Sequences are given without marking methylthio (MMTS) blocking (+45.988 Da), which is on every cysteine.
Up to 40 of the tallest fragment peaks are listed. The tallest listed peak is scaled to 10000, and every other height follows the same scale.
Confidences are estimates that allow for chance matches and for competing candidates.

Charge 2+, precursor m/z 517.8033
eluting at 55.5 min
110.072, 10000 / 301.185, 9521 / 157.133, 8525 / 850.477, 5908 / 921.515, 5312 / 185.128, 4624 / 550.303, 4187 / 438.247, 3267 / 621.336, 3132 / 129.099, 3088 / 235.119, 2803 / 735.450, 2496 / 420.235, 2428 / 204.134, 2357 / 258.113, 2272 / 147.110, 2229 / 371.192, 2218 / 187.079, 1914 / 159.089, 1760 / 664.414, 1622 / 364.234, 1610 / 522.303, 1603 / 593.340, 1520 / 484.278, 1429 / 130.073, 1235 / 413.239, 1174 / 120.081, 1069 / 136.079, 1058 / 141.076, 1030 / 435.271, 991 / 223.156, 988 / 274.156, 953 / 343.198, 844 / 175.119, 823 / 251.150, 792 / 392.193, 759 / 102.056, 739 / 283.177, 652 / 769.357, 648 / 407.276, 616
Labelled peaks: 110.072: immonium H; 147.110: y1; 157.133: a2; 185.128: b2; 204.134: y2; 223.156: int LH-CO; 235.119: int HP; 251.150: int LH; 283.177: y3-H2O; 301.185: y3; 343.198: a4; 364.234: int LLH; 371.192: b4; 413.239: int DALL; 420.235: y4-H2O; 435.271: int ALLH; 438.247: y4; 484.278: b5; 664.414: y6; 735.450: y7; 850.477: y8; 921.515: y9
Peptide call: IADALLHPGK (99%)
Calculated monoisotopic mass: 1033.5920 Da | Mass error: +0.0 ppm

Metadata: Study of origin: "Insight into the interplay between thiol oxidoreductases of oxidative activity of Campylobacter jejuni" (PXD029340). Organism(s): Campylobacter jejuni subsp. jejuni 81116. Conditions of this sample: strain: 81116; genome: CP000814; material: cells; extract: periplasmic proteins (osmotic shock, TCA precipitation); medium: BHI with 5% fetal bovine serum; time: 16-18 h; setting: microaerobic, 37 °C. The protein sample was treated with trypsin for digestion. Note that the instrument was Q Exactive.